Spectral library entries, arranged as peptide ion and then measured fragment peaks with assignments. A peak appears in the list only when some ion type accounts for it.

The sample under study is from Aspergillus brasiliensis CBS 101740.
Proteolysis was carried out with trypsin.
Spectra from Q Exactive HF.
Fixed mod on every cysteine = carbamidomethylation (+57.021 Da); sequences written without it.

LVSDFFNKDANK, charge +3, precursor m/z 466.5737
120.081, 100 "imm. F"
185.165, 97 "a2"
129.102, 42 "y1-H2O"
593.279, 32 "y10²⁺"
836.429, 28 "y7"
492.252, 26 "y8²⁺"
147.112, 18 "y1"
332.192, 17 "y3"
130.086, 17 "y1-NH3"
213.160, 17 "b2"
689.348, 16 "y6"
203.066, 15 "internal SD"
983.493, 12 "y8"
350.134, 12 "internal SDF"
267.149, 11 "internal FF-CO"
575.316, 10 "y5"
672.334, 9 "y6-NH3"
447.219, 9 "y4"
261.154, 7 "y2"
418.714, 7 "y7²⁺"
819.398, 7 "y7-NH3"
175.071, 7 "internal SD-CO"
483.738, 6 "y8-NH3²⁺"
642.812, 6 "y11²⁺"
549.759, 6 "y9²⁺"
243.144, 6 "y2-H2O"
284.126, 5 "internal VSD-H2O"
295.144, 5 "internal FF"
1098.537, 4 "y9"
505.239, 4 "internal FNKD"
332.124, 4 "internal SDF-H2O"
671.357, 4 "y6-H2O"
358.171, 4 "internal NKD"
302.133, 3 "internal VSD"
Estimated confidence: secure, 99%

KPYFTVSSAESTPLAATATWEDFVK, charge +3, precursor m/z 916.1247
1167.562, 100 "y10"
1238.604, 91 "y11"
1298.631, 84 "b12"
1096.531, 81 "y9"
924.446, 80 "y7"
1448.742, 75 "y13"
995.488, 72 "y8"
211.144, 70 "internal PL"
1110.550, 58 "b10"
823.407, 57 "y6"
282.181, 55 "internal PLA"
1280.610, 49 "b12-H2O"
637.321, 41 "y5"
981.497, 39 "b9"
508.275, 38 "y4"
1179.557, 30 "y22²⁺"
736.399, 29 "b6"
1149.550, 28 "y10-H2O"
590.293, 23 "b11-H2O²⁺"
910.457, 23 "b8"
1430.710, 23 "y13-H2O"
1220.601, 22 "y11-H2O"
353.218, 22 "internal PLAA"
393.248, 20 "y3"
640.812, 20 "b12-H2O²⁺"
1197.580, 20 "b11"
1351.680, 20 "y12"
724.871, 19 "y13²⁺"
689.836, 18 "b13-NH3²⁺"
246.181, 17 "y2"
233.129, 16 "internal PY-CO"
482.251, 15 "b9-H2O²⁺"
261.123, 15 "internal PY"
1431.696, 15 "y13-NH3"
689.336, 15 "b13-H2O²⁺"
715.864, 13 "y13-H2O²⁺"
963.499, 11 "b9-H2O"
806.410, 10 "b7-NH3"
Estimated confidence: secure, 99%

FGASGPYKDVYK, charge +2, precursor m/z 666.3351
205.097, 100 "b2"
120.081, 88 "imm. F"
147.112, 63 "y1"
129.102, 47 "y1-H2O"
136.076, 40 "imm. Y"
969.505, 40 "y8"
310.175, 39 "y2"
130.086, 37 "y1-NH3"
528.769, 37 "y9²⁺"
912.477, 31 "y7"
592.798, 31 "y11²⁺"
1056.535, 28 "y9"
276.133, 27 "b3"
485.256, 23 "y8²⁺"
1022.486, 20 "b10"
564.289, 20 "y10²⁺"
923.421, 20 "b9"
409.244, 18 "y3"
177.102, 17 "a2"
524.270, 15 "y4"
652.364, 13 "y5"
456.745, 12 "y7²⁺"
603.315, 11 "internal PYKDV"
1127.564, 11 "y10"
1184.599, 11 "y11"
345.152, 9 "b4-H2O"
216.097, 9 "internal GAS"
389.219, 9 "internal PYK"
292.164, 8 "y2-H2O"
318.145, 7 "internal GPY"
905.408, 7 "b9-H2O"
657.824, 7 "parent-NH3²⁺"
198.086, 7 "internal GAS-H2O"
766.378, 7 "internal PYKDVY"
657.329, 6 "parent-H2O²⁺"
335.171, 6 "a4"
129.066, 6 "internal GA"
420.188, 6 "b5"
363.166, 5 "b4"
Estimated confidence: secure, 99%